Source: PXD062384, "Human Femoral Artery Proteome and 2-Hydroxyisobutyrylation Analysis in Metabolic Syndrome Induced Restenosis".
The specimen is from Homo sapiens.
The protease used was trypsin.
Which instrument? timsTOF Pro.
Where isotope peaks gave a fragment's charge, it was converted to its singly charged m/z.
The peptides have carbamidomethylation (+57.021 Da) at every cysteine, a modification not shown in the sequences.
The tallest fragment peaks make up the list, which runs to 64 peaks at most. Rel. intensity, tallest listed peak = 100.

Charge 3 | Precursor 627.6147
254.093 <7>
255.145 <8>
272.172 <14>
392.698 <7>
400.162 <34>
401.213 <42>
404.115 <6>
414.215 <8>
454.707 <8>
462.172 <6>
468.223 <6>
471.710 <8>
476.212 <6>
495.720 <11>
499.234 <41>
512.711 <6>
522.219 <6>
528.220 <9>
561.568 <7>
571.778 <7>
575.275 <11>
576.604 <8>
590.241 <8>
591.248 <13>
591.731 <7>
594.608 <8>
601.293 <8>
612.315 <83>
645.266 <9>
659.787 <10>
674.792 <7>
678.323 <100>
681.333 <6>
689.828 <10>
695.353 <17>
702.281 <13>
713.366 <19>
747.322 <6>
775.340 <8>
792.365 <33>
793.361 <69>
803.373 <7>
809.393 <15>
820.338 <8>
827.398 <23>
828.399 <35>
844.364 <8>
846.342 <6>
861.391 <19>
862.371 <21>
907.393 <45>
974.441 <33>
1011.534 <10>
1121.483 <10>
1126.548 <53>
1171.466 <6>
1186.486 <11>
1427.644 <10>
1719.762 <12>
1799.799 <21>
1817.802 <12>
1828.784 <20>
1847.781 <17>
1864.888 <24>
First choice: FDHVITNM(ox)N(deam)NNYEPR - 0.70; FDHVITNM(ox)NN(deam)NYEPR - 0.30
These differ only in where the modification sits.
Protein match: Complement C1q subcomponent subunit B (C1QB, P02746)
Location: 142-156
Taxon: Homo sapiens
Neutral mass: 1879.822 Da
Fragment matches (first sequence):
255.145	y2-NH3
272.172	y2
400.162	b3
401.213	y3
499.234	b4
612.315	b5
678.323	y5
695.353	b6-H2O
713.366	b6
775.340	y6-NH3
792.365	y6
809.393	b7-H2O
907.393	y7
974.441	b8
1186.486	b10-NH3